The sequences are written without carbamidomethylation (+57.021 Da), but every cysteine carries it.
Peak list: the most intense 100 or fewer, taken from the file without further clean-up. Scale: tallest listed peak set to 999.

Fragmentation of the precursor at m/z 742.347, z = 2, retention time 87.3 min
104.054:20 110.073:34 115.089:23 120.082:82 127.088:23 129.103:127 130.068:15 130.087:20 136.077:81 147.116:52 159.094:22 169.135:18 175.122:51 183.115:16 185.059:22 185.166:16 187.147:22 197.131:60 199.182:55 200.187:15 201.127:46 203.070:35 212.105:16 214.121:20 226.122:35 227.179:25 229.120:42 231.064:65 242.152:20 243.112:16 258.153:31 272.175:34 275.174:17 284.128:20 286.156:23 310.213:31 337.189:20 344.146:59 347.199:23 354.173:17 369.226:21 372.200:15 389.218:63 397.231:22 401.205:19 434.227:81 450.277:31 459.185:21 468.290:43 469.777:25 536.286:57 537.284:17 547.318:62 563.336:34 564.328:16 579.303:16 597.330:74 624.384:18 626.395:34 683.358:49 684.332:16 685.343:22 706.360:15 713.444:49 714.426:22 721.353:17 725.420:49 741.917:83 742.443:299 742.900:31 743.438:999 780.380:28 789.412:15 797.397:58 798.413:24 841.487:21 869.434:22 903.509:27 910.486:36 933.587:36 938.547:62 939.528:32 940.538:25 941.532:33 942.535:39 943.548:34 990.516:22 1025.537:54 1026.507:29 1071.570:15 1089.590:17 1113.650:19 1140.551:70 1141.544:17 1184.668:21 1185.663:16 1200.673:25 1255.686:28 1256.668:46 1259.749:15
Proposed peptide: DDLDDLNFFNQK
Conf.: 99%
Runners-up: none
Formula: C65H94N16O24 | Calculated monoisotopic mass: 1482.6627 Da | Share of listed intensity explained: 18% | Protein: Eukaryotic translation initiation factor 2 subunit 2 (EIF2S2, P20042) | Residues: 68-79 | Protein's organism: Homo sapiens | Neutral mass: 1482.679 Da | Cleavage: one end was not made by the enzyme | Order taken from the database: none
Marked peaks: 120.082 immonium F; 129.103 y1-H2O; 130.087 y1-NH3; 147.116 y1; 203.070 a2; 231.064 b2; 275.174 y2; 344.146 b3; 389.218 y3; 459.185 b4; 536.286 y4; 683.358 y5; 780.380 y6-NH3; 797.397 y6; 910.486 y7; 1140.551 y9

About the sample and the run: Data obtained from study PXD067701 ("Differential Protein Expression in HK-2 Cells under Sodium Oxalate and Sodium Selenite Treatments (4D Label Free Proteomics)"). The biological material was derived from Homo sapiens. Recorded for this sample: strain: HK-2; material: cells. The peptides come from proteins digested with trypsin. Spectra were recorded on Q Exactive using HCD fragmentation.